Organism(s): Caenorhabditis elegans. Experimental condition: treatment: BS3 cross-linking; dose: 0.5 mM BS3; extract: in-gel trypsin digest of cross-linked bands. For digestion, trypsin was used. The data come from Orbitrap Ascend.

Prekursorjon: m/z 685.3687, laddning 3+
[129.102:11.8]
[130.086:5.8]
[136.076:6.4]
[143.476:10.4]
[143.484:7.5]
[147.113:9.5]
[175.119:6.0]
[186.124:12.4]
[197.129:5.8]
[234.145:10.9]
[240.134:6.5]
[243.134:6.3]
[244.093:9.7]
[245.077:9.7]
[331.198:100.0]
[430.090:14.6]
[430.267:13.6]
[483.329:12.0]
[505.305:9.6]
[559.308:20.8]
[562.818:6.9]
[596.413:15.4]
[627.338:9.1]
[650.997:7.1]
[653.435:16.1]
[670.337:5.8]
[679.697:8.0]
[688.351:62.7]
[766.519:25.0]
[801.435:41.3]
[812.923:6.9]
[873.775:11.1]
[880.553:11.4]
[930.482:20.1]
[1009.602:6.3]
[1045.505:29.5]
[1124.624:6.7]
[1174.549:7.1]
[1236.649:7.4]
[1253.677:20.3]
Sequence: (cam)-IAKILGLNEDEIEEVPSK
How sure: weak, 50%
Also possible: IAK(cam)ILGLNEDEIEEVPSK (very weak, 20%)
The fragments leave the site open.
Neutral mass: 2053.084 Da
Explained peaks (top candidate):
y1	147.113
y2	234.145
y3	331.198
y4	430.267
y5	559.308
y6	688.351
y7	801.435
y8	930.482
y9	1045.505
y10	1174.549
b4	483.329
b5	596.413
b6	653.435
b7	766.519
b8	880.553
b9	1009.602
b9++	505.305
b10	1124.624
b10++	562.818
b11	1253.677
b11++	627.338
b14++	812.923
y1-H2O	129.102
y1-NH3	130.086
y6-H2O	670.337
b11-NH3	1236.649
precursor-NH3+++	679.697
int. VP	197.129
int. EI	243.134
int. NE	244.093
int. ED	245.077